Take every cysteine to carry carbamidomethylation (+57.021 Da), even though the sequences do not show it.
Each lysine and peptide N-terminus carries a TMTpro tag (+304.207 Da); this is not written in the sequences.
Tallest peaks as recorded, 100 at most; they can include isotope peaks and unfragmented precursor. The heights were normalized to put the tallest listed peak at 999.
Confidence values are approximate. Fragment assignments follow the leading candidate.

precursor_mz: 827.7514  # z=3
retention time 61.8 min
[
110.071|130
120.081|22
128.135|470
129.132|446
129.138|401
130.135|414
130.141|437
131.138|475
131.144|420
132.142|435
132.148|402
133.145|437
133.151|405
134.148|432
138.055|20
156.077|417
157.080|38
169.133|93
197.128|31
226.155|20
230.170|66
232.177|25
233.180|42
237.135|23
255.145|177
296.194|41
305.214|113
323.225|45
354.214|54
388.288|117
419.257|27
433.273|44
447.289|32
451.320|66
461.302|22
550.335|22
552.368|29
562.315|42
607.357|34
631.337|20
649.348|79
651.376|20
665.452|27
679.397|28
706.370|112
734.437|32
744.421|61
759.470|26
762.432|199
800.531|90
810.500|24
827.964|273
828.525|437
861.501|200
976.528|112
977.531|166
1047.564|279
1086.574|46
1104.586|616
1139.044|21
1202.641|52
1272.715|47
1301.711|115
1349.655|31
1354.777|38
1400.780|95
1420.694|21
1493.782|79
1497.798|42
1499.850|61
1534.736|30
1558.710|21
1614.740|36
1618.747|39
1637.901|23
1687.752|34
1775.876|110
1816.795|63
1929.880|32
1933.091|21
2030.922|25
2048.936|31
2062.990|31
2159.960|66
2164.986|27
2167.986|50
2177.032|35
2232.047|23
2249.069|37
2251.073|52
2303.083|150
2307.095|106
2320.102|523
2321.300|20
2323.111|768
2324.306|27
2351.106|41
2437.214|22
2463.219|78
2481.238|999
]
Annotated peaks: 451.320 [y1 +K], 552.368 [y2 +T], 665.452 [y3 +L], 1349.655 [y9], 1420.694 [y10 +A], 1534.736 [y11 +N], 1775.876 [y13 +LQ], 2062.990 [y16 +ATD], 419.257 [b1 +N], 706.370 [b4 +ATD], 1558.710 [b12], 1687.752 [b13 +E], 1816.795 [b14 +E], 1929.880 [b15 +L], 2030.922 [b16 +T], 2481.238 [precursor], 305.214 [tag ion], 128.135 [reporter], 129.132 [reporter], 129.138 [reporter], 130.135 [reporter], 130.141 [reporter], 131.138 [reporter], 131.144 [reporter], 132.142 [reporter], 132.148 [reporter], 133.145 [reporter], 133.151 [reporter], 134.148 [reporter]
Suggested sequence: NATDLQNAGMSEEELTK and a sodium ion in place of a proton (+21.982 Da), position not fixed by the fragments - 40%
Neutral mass: 2480.232 Da

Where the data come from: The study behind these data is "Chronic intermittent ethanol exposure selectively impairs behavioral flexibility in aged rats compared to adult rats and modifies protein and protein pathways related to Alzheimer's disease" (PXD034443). The specimen is from Rattus norvegicus. Recorded for this sample: material: hippocampus; time: aged (70 weeks old at start); tmt mix: ethanol gavage and water gavage rats; fraction: 14. Proteolysis: trypsin. The experiment used Q Exactive HF as its mass spectrometer.